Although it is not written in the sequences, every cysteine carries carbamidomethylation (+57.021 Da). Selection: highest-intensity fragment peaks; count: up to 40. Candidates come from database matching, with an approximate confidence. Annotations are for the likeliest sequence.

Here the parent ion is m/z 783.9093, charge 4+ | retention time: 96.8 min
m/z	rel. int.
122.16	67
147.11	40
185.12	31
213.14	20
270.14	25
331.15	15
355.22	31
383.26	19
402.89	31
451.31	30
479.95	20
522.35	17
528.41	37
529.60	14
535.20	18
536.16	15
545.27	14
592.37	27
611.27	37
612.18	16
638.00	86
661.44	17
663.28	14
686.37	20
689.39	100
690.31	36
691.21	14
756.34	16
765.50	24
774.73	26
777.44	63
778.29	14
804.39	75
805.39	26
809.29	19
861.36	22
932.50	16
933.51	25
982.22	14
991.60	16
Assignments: 861.36 y7; 479.95 y8^2 +P; 528.41 y9^2 +P; 932.50 y17^2; 777.44 y22^3; 213.14 b2 +DP; 804.39 b7; 402.89 b7^2; 982.22 b19^2; 185.12 a2; 451.31 y3 or b8^2; 535.20 y4-NH3 or b10^2; 805.39 b7 isotope
Match: DPPRLPQPPALSPTSLHSADPPPVLTM[Oxidation]ER, probability 90%
Mods: oxidation on M27 | Monoisotopic mass: 3131.6074 Da | Backbone bonds with an ion: 7 of 28 | Taxon: Mus musculus | Precursor neutral mass: 3131.608 Da | Order not shown by the fragments: D1-P2, P3-Q7, P8-S12, P13-A19, P23-R29

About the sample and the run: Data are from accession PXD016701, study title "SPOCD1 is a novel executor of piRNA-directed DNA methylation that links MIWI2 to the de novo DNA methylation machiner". The sample material stems from Mus musculus. The study asks how the piRNA-guided protein MIWI2 directs de novo DNA methylation of young transposable elements in male foetal germ cells. Anti-HA affinity purifications from foetal testes of mice carrying HA-tagged SPOCD1 were compared with the same purification from wild-type testes to find SPOCD1-associated proteins, with lysates treated with benzonase. Experimental condition: material: foetal testis; time: embryonic day 16.5; genotype: wild type; treatment: benzonase; extract: anti-HA immunoprecipitation. Enzyme used for proteolysis: trypsin. For these measurements the instrument was Orbitrap Fusion Lumos and fragmentation was done by HCD. Fragment m/z values are accurate only to about 0.5.